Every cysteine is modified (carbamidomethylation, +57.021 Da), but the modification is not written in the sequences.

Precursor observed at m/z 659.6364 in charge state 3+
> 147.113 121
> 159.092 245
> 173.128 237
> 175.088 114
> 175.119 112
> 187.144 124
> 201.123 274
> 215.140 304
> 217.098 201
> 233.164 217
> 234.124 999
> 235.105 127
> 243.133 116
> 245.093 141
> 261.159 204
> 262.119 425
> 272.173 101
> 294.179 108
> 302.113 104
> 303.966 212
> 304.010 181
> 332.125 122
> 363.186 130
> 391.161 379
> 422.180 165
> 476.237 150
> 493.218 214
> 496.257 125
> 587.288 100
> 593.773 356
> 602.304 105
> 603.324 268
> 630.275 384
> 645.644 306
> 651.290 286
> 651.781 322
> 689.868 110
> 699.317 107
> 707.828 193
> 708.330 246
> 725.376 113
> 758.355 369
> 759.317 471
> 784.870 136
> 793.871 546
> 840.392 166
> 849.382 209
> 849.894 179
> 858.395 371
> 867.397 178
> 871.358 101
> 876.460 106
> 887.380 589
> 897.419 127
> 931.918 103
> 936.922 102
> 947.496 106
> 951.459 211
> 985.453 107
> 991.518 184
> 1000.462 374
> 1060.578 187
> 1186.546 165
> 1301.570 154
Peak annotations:
m/z 175.119: y1
m/z 422.180: y3
m/z 493.218: y4
m/z 630.275: y5
m/z 759.317: y6
m/z 887.380: y7
m/z 1000.462: y8
m/z 1186.546: y9
m/z 593.773: y9++
m/z 1301.570: y10
m/z 651.290: y10++
m/z 707.828: y11++
m/z 758.355: y12++
m/z 793.871: y13++
m/z 858.395: y14++
m/z 931.918: y15++
m/z 262.119: b2
m/z 391.161: b3
m/z 699.317: y11-NH3++
m/z 784.870: y13-H2O++
m/z 245.093: b2-NH3
m/z 849.382: b14-H2O++
m/z 234.124: a2
m/z 187.144: internal TL-CO
m/z 215.140: internal TL
m/z 302.113: internal DW
m/z 159.092: imm. W
m/z 708.330: y11++ isotope
Peptide call: NFEATLDWLQEHACSR, 0.99
Modifications: only the fixed ones
Molecular formula: C85H125N25O28S
Protein's organism: Bos taurus
Observed mass: 1975.887 Da

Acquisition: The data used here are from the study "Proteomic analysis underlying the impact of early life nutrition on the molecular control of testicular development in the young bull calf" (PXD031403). The sample originates from Bos taurus. The sample: material: testes parenchyma. The digestion used trypsin. The measurements used Q Exactive as the mass spectrometer and HCD for fragmentation.